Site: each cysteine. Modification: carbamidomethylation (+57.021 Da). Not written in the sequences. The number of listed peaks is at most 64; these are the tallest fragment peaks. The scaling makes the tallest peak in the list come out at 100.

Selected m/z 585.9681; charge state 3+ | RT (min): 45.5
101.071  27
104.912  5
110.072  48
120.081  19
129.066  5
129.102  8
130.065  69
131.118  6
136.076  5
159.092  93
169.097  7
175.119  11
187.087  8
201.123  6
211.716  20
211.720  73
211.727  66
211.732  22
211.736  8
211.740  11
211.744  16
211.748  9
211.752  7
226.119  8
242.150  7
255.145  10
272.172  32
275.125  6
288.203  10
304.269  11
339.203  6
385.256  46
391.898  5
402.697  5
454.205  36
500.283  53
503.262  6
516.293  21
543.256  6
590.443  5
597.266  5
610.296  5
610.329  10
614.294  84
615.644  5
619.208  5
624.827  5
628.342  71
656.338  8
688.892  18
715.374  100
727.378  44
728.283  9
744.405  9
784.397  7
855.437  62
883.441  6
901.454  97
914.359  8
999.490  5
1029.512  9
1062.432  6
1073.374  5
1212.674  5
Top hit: APYGPQLQWSQDLPR
ID confidence: 99%
Mods: none | Calculated monoisotopic mass: 1754.8740 Da | Precursor error: +4.8 ppm | Bonds covered: 10 of 14 | Observed mass: 1754.882 Da
Peak identities:
101.071  27 (imm. Q)
104.912  5 (?)
110.072  48 (?)
120.081  19 (?)
129.066  5 (?)
129.102  8 (?)
130.065  69 (?)
131.118  6 (?)
136.076  5 (imm. Y)
159.092  93 (imm. W)
169.097  7 (b2)
175.119  11 (y1)
187.087  8 (?)
201.123  6 (?)
211.716  20 (?)
211.720  73 (?)
211.727  66 (?)
211.732  22 (?)
211.736  8 (?)
211.740  11 (?)
211.744  16 (?)
211.748  9 (?)
211.752  7 (?)
226.119  8 (internal PQ)
242.150  7 (internal QL)
255.145  10 (y2-17)
272.172  32 (y2)
275.125  6 (?)
288.203  10 (?)
304.269  11 (?)
339.203  6 (internal PQL)
385.256  46 (y3)
391.898  5 (?)
402.697  5 (?)
454.205  36 (?)
500.283  53 (y4)
503.262  6 (?)
516.293  21 (?)
543.256  6 (internal PYGPQ)
590.443  5 (?)
597.266  5 (b6-17)
610.296  5 (?)
610.329  10 (y5-18)
614.294  84 (b6)
615.644  5 (?)
619.208  5 (?)
624.827  5 (?)
628.342  71 (y5)
656.338  8 (internal PYGPQL)
688.892  18 (?)
715.374  100 (y6)
727.378  44 (b7)
728.283  9 (?)
744.405  9 (?)
784.397  7 (?)
855.437  62 (b8)
883.441  6 (y7-18)
901.454  97 (y7)
914.359  8 (?)
999.490  5 (?)
1029.512  9 (y8)
1062.432  6 (?)
1073.374  5 (?)
1212.674  5 (?)

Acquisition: The sample analysed here came from Homo sapiens. The sample: strain: U2OS; material: cells; extract: SUMO-modified peptides enriched; method: Q Exactive HF, fractionated; fraction: fraction 5. Protein cleavage by trypsin. The technique used to fragment the peptides was HCD.